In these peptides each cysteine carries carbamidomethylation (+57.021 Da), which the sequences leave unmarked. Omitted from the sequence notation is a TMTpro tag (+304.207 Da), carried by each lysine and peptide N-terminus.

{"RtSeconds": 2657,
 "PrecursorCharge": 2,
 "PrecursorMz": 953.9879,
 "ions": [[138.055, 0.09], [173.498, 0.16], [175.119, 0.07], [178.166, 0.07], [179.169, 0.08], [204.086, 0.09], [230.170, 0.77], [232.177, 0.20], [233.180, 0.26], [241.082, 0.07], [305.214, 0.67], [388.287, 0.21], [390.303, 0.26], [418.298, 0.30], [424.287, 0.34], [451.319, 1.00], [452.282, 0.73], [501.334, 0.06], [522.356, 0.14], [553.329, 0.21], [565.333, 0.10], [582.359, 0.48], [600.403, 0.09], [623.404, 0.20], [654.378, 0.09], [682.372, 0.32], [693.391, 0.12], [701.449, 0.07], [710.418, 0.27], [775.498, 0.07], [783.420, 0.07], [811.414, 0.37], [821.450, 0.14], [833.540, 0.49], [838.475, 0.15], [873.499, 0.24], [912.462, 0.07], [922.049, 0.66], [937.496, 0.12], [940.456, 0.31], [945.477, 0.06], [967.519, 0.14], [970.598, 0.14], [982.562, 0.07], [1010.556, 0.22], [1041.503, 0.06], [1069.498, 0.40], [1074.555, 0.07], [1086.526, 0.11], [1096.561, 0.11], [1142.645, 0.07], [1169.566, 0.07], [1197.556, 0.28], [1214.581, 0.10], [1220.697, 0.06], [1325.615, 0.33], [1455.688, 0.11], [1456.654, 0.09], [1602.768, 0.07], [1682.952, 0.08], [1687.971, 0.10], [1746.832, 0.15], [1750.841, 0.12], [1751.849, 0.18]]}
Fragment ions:
ion	m/z
y1	451.319
b1	452.282
tag ion	305.214
y2	582.359
b6	1069.498
b4	811.414
a1	424.287
b8	1325.615
b3	682.372
b5	940.456
b7	1197.556
y3	710.418
b2	553.329
y4	838.475
y5	967.519
y4-NH3	821.450
y3-NH3	693.391
y6	1096.561
y9	1455.688
y2-NH3	565.333
a3	654.378
b9	1456.654
a4	783.420
a5	912.462
a7	1169.566
a6	1041.503
precursor-NH3++	945.477
First choice: FTEEEEQQMK
Estimated confidence: near certain
Modifications: only the fixed ones
Chemical formula: C70[13C]14H133N15[15N]4O28S
Bonds covered: 9 of 9

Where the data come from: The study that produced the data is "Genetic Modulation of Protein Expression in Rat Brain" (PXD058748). The analysed material came from Rattus norvegicus. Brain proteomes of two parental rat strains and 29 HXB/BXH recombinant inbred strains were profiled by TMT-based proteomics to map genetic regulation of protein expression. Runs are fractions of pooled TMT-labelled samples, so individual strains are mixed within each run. Conditions of this sample: material: whole brain. Proteins were proteolysed with trypsin. The mass spectrometer used was Orbitrap Fusion, with HCD as the fragmentation method.